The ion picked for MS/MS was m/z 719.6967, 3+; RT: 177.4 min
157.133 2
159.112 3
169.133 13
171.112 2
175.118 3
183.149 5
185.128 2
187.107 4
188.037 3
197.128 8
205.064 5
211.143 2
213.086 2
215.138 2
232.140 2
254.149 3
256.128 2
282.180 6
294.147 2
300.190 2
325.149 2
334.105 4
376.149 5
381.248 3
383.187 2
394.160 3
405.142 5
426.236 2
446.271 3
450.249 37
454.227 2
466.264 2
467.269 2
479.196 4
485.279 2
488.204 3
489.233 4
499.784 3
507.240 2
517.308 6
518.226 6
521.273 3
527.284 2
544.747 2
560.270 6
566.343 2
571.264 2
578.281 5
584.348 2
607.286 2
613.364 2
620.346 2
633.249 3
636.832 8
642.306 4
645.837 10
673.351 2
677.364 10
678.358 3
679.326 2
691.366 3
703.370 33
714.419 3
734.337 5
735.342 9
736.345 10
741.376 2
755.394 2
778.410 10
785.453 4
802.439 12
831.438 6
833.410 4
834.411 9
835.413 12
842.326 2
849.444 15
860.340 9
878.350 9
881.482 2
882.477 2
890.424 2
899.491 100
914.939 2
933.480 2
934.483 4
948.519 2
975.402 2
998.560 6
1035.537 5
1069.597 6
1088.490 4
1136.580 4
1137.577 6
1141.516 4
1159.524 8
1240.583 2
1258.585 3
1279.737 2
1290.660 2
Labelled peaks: 157.133 is int(AL-CO) | 169.133 is int(VP-CO) | 171.112 is int(AV) | 175.118 is y1 | 183.149 is int(PI-CO) | 185.128 is int(AL) | 197.128 is int(VP) | 205.064 is b2 | 211.143 is int(PI) | 215.138 is int(TL) | 232.140 is y2 | 254.149 is int(PVG) | 282.180 is int(PIA) | 334.105 is b3 | 381.248 is int(PIAV) | 405.142 is b4 | 446.271 is y4 | 450.249 is y9++ | 454.227 is b5-CH4SO | 499.784 is y10++ | 517.308 is y5 | 518.226 is b5 | 633.249 is b6 | 703.370 is y7 | 802.439 is y8 | 860.340 is b9-H2O | 878.350 is b9 | 881.482 is y9-H2O | 882.477 is y9-H2O 13C | 899.491 is y9 | 975.402 is b10 | 998.560 is y10 | 1069.597 is y11 | 1088.490 is b11 | 1141.516 is b12-H2O | 1159.524 is b12 | 1240.583 is b13-H2O | 1258.585 is b13 | 1279.737 is y13
Shortlist:
  GM(+15.99)EALDTGSPIAVPVGEATLGR (confidence 0.99)
Modifications: oxidation on M2; Calculated mass: 2156.0783 Da; Explained intensity: 57%; Backbone bonds with an ion: 16 of 21; Neutral mass: 2156.068 Da; Stretches of unproven order: G1-M2, T7-S9, G16-E17, T19-L20

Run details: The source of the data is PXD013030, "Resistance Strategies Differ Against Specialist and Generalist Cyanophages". Experimental condition: organism: Synechococcus; treatment: cyanophage infection. Protein cleavage by trypsin. Setup: Q Exactive, HCD.